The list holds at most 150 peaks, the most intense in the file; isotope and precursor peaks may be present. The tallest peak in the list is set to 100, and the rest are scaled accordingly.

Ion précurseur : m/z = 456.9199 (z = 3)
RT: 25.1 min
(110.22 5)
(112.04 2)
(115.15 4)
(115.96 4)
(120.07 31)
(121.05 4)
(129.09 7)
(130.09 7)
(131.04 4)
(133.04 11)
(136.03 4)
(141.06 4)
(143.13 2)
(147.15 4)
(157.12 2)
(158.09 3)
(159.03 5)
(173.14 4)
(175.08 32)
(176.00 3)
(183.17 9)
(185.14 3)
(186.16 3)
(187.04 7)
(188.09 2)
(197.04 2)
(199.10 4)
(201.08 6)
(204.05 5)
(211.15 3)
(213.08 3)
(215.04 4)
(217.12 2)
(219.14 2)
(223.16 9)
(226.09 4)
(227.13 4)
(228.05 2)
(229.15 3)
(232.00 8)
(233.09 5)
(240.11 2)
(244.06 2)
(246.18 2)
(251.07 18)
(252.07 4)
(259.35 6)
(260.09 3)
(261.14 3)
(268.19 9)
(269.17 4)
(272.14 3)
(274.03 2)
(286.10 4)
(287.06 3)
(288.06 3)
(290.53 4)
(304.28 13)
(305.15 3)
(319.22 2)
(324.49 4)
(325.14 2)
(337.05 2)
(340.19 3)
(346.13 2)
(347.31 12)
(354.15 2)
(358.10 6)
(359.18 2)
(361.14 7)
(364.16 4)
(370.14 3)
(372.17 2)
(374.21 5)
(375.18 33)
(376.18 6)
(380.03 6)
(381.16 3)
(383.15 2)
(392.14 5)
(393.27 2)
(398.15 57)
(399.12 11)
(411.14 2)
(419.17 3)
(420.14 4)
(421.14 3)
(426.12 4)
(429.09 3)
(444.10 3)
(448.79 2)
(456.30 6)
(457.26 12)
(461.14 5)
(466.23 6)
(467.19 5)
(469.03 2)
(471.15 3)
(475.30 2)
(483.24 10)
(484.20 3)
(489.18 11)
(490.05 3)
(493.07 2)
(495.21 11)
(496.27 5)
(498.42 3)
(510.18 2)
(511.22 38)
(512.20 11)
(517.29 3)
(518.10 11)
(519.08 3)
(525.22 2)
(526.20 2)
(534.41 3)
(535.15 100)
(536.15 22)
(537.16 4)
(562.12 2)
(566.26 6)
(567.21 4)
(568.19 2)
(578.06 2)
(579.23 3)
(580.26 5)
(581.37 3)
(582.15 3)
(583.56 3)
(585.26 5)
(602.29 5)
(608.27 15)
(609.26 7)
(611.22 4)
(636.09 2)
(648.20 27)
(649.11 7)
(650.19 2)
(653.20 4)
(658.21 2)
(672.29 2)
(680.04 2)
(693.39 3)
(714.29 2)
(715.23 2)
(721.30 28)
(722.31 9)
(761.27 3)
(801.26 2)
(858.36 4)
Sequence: FIHIPLIC(+57.02)AER (firm, 99%)
PTMs: carbamidomethylation on C8; Mass error: -0.4 ppm; Bond coverage: 8 of 10; Order taken from the database: F1-I2, A9-E10
Identified fragments:
* 120.07 = imm F
* 175.08 = y(1)
* 261.14 = b(2)
* 268.19 = y(4)^2
* 304.28 = y(2) or b(5)^2
* 375.18 = y(3)
* 376.18 = y(3) isotope
* 398.15 = b(3)
* 399.12 = b(3) isotope
* 483.24 = a(4)
* 489.18 = b(8)-H2O^2 or b(8)-NH3^2
* 511.22 = b(4)
* 512.20 = b(4) isotope
* 518.10 = y(4)-NH3
* 519.08 = y(4)-NH3 isotope
* 535.15 = y(4)
* 536.15 = y(4) isotope
* 608.27 = b(5)
* 609.26 = b(5) isotope
* 648.20 = y(5)
* 649.11 = y(5) isotope
* 721.30 = b(6)
* 722.31 = b(6) isotope
* 858.36 = y(7)

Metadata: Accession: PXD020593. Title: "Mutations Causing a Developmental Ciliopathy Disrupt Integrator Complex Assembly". The study covers Drosophila melanogaster and Homo sapiens. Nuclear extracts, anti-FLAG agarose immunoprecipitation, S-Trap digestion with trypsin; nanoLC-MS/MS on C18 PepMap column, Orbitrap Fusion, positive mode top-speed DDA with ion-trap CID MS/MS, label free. Sample details: strain: S2. Protein cleavage by trypsin. For these measurements the instrument was Orbitrap Fusion. The fragment scans are low resolution (about ±0.5 m/z).